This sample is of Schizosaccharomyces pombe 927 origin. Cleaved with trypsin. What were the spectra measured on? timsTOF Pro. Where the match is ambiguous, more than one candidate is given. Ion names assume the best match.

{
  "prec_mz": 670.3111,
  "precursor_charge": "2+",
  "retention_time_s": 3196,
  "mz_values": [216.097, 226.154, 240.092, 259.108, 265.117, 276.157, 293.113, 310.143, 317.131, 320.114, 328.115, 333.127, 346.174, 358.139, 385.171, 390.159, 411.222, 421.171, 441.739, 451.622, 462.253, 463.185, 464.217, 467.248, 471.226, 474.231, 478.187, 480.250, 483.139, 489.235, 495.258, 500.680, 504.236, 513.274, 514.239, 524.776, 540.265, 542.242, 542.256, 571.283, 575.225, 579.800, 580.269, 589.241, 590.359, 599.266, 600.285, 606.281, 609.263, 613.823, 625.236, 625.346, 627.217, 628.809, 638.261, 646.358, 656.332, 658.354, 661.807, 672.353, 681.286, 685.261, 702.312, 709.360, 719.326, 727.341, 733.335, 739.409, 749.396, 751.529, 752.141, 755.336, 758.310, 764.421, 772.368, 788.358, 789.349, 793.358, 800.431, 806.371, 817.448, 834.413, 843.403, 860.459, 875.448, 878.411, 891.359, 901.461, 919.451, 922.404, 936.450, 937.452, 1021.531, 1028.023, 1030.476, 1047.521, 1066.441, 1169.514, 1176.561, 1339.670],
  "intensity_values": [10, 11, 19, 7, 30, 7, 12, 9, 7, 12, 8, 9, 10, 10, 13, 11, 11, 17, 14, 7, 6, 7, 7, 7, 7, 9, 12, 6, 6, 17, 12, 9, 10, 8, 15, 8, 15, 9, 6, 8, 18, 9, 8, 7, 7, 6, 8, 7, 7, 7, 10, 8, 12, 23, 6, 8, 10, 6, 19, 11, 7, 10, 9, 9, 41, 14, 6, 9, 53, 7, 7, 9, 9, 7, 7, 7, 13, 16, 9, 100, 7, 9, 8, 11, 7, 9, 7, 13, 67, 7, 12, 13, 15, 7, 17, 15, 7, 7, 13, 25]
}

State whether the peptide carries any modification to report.
No modifications to list.

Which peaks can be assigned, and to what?
ion	m/z
y2	276.157
y5	719.326
y6	806.371
y7	919.451
y8	1047.521
y9	1176.561
b2	293.113
b3	421.171
y5-NH3	702.312
y6-H2O	788.358
y6-NH3	789.349
y8-NH3	1030.476
y9-NH3++	580.269
a2	265.117
prec-NH3++	661.807

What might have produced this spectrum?
YEQLSQEWEK
Probability: 99%
Next best: n/a

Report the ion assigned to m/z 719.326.
The identity of the m/z 719.326 peak is y5: the last 5 residues (QEWEK), charge 1+.

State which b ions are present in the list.
b2 and b3.